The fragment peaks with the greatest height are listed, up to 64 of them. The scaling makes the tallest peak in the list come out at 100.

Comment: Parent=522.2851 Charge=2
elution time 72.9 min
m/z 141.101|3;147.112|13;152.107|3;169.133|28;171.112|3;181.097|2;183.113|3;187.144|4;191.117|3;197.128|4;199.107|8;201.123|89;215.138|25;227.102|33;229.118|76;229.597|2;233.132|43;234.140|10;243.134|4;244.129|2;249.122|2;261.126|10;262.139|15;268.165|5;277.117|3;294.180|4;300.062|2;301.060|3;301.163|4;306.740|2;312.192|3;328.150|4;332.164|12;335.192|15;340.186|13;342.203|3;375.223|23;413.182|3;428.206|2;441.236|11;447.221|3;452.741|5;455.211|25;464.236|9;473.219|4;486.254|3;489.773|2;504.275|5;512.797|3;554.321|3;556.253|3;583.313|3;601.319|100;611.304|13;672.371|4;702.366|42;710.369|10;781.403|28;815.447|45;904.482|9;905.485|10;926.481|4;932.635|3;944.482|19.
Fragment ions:
- y1 +K, 147.112
- y2 +D, 262.139
- y3 +I, 375.223
- y5 +PE, 601.319
- y5²⁺, 301.163
- y6 +T, 702.366
- y7 +I, 815.447
- b2 +VE, 229.118
- b3 +I, 342.203
- y2-H2O, 244.129
- y4-H2O, 486.254
- y5-H2O, 583.313
- y8-H2O, 926.481
- y8-NH3²⁺, 464.236
- a2, 201.123
- internal-TP-CO, 171.112
- internal-TP-H2O, 181.097
- internal-IT-CO, 187.144
- internal-IT-H2O, 197.128
- internal-TP, 199.107
- internal-IT, 215.138
- internal-PE, 227.102
- internal-EI, 243.134
- internal-ITP-H2O, 294.180
- internal-ITP, 312.192
- internal-TPE, 328.150
- internal-PEI, 340.186
- internal-EITP, 441.236
- internal-PEID, 455.211
Top hit: VEITPEIDK (confident)
Formula: C46H78N10O17; Theoretical neutral mass: 1042.5546 Da; Mass error: +1.0 ppm; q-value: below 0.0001; Species: Bdellovibrio bacteriovorus; Observed mass: 1042.556 Da; Order taken from the database: V1-E2, P5-E6

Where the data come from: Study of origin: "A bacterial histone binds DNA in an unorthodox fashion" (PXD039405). Sample details: organism: Bdellovibrio bacteriovorus; material: cells; extract: whole cell extract; method: Q Exactive, HCD, 120 min gradient. The digestion used trypsin. The technique used to fragment the peptides was HCD.